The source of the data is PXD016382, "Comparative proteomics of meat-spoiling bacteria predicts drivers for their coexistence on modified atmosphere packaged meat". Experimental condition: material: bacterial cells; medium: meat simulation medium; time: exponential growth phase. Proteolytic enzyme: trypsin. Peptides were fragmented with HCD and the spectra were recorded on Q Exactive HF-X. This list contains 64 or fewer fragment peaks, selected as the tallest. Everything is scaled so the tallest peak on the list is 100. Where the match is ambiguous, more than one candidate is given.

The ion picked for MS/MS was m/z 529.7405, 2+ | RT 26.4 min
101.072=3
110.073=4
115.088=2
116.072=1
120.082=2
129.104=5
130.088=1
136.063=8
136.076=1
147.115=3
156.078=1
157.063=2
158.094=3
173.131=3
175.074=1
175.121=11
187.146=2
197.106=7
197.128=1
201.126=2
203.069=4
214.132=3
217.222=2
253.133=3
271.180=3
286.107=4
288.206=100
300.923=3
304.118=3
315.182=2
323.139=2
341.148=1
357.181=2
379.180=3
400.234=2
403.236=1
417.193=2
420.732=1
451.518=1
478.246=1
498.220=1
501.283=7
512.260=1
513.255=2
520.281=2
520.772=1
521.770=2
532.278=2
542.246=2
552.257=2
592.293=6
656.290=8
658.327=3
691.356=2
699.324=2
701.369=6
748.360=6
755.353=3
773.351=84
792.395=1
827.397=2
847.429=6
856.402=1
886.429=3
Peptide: SDTVNYGM[Oxidation]R
Conf.: probable, 90%
Lower-ranked matches: none close
Modifications: oxidation on M8 | Precursor mass error: +15.7 ppm | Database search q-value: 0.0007 | Measured neutral mass: 1057.466 Da
Ions assigned:
101.072=3 ?
110.073=4 ?
115.088=2 ?
116.072=1 ?
120.082=2 ?
129.104=5 ?
130.088=1 ?
136.063=8 ?
136.076=1 Imm-Y
147.115=3 ?
156.078=1 ?
157.063=2 ?
158.094=3 y1-NH3
173.131=3 ?
175.074=1 a2
175.121=11 y1
187.146=2 ?
197.106=7 ?
197.128=1 ?
201.126=2 ?
203.069=4 b2
214.132=3 ?
217.222=2 ?
253.133=3 ?
271.180=3 ?
286.107=4 b3-H2O
288.206=100 ?
300.923=3 ?
304.118=3 b3
315.182=2 y3-CH4SO
323.139=2 ?
341.148=1 ?
357.181=2 ?
379.180=3 y3
400.234=2 ?
403.236=1 ?
417.193=2 ?
420.732=1 ?
451.518=1 ?
478.246=1 y4-CH4SO
498.220=1 ?
501.283=7 ?
512.260=1 ?
513.255=2 ?
520.281=2 ?
520.772=1 ?
521.770=2 ?
532.278=2 ?
542.246=2 y4
552.257=2 ?
592.293=6 y5-CH4SO
656.290=8 y5
658.327=3 ?
691.356=2 y6-CH4SO
699.324=2 ?
701.369=6 ?
748.360=6 ?
755.353=3 y6
773.351=84 ?
792.395=1 ?
827.397=2 ?
847.429=6 ?
856.402=1 y7
886.429=3 ?